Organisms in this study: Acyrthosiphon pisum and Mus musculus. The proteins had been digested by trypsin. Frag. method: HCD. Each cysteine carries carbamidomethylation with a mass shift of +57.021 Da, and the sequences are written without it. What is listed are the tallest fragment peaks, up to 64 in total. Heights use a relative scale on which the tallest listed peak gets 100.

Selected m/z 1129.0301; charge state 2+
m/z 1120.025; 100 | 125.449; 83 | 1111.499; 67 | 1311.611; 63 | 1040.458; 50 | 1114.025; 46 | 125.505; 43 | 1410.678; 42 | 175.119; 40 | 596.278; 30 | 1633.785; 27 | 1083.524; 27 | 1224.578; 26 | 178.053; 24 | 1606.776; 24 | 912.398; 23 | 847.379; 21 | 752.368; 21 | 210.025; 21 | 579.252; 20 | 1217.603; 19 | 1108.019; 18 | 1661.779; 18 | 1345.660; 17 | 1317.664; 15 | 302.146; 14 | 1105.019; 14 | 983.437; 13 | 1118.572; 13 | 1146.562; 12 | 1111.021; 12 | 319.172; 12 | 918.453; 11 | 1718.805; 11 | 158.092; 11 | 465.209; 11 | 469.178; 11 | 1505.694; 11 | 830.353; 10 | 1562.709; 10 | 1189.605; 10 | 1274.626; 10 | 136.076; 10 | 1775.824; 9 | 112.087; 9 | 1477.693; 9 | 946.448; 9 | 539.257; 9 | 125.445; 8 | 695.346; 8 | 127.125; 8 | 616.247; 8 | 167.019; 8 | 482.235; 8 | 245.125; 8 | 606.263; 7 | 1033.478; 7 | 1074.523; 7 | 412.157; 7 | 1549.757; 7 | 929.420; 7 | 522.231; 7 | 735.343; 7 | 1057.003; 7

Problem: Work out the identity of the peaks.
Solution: R-NH3 immonium at 112.09, Y immonium at 136.08, y1-NH3 at 158.09, y1 at 175.12, y2-NH3 at 245.13, y3-NH3 at 302.15, y3 at 319.17, b7-H2O at 412.16, y4-NH3 at 465.21, b8-H2O at 469.18, y4 at 482.24, y5-NH3 at 522.23, y5 at 539.26, y6-NH3 at 579.25, y6 at 596.28, b9-H2O at 616.25, y7 at 695.35, y8-NH3 at 735.34, y8 at 752.37, b11-NH3 at 830.35, b11 at 847.38, y9 at 912.40, a12 at 918.45, b12-NH3 at 929.42, b12 at 946.45, y10 at 983.44, b13 at 1033.48, y11 at 1040.46, y24^2+ at 1057.00, y12 at 1111.50, a14 at 1118.57, prec-H2O^2+ at 1120.03, b14 at 1146.56, a15 at 1189.61, b15 at 1217.60, y13 at 1224.58, b16 at 1274.63, y14 at 1311.61, a17 at 1317.66, b17 at 1345.66, y15 at 1410.68, a18 at 1477.69, b18 at 1505.69, y16-NH3 at 1549.76, b19 at 1562.71, y17-NH3 at 1606.78, a20 at 1633.79, b20 at 1661.78, b21 at 1718.81, b22 at 1775.82

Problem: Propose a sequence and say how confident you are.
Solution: SGGGGGGGFGRVSLAGACGVGGYGSR
Confidence in the match: high

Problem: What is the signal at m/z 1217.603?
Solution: Peak m/z 1217.603 -> b15: the first 15 residues (SGGGGGGGFGRVSLA), charge 1+.

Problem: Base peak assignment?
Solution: Ion: prec-H2O^2+. m/z: 1120.025. Corresponds to the whole peptide after loss of water.

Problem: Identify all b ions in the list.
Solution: b11, b12, b13, b14, b15, b16, b17, b18, b19, b20, b21 and b22.